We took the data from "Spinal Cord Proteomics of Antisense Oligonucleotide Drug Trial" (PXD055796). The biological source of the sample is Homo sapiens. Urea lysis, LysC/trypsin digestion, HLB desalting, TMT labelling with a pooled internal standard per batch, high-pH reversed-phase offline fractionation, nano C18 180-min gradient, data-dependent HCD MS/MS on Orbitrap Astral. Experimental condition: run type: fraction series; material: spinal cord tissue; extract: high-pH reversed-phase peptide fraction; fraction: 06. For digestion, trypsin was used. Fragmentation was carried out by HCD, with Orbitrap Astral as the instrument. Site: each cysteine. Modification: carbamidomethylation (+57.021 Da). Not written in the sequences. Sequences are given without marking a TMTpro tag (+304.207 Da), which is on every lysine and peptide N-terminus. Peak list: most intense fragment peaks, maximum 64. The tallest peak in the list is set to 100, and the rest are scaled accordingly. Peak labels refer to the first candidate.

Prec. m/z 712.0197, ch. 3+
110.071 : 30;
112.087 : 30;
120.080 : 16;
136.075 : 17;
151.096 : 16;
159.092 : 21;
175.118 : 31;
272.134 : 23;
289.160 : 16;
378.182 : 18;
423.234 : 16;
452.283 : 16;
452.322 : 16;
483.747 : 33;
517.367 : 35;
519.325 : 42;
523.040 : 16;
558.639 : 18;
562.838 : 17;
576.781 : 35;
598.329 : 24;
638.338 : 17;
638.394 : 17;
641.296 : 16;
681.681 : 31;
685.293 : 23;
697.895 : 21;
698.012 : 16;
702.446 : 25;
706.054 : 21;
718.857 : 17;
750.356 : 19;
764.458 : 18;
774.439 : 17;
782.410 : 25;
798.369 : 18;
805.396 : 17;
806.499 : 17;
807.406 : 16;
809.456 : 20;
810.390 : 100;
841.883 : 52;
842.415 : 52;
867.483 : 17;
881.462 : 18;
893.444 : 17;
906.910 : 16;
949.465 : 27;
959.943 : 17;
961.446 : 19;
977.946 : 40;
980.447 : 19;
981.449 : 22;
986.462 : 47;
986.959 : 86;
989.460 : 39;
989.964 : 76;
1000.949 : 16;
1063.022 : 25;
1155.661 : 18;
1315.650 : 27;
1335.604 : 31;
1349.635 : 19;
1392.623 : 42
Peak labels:
112.087 immonium R-NH3
120.080 immonium F
136.075 immonium Y
159.092 immonium W
175.118 y1
272.134 y3-NH3
289.160 y3
452.283 b1
483.747 y9^2
576.781 y11^2
641.296 y12^2
782.410 b4
798.369 y15^2
810.390 y8
841.883 y16^2
949.465 y9-NH3
1335.604 y13-NH3
1392.623 y14-NH3
What it could be: {"FSWGAEGQ[Deamidated]RPGFGYGGR": "98%"}
Modified residues: deamidation on Q8
Molecular formula: C91[13C]7H137N25[15N]2O27
Theoretical neutral mass: 2133.0353 Da
Cleavages seen: 9 of 16
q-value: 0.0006
From protein: Myelin basic protein (MBP, P02686)
Location: 248-264
Taxon: Homo sapiens
Neutral mass: 2133.037 Da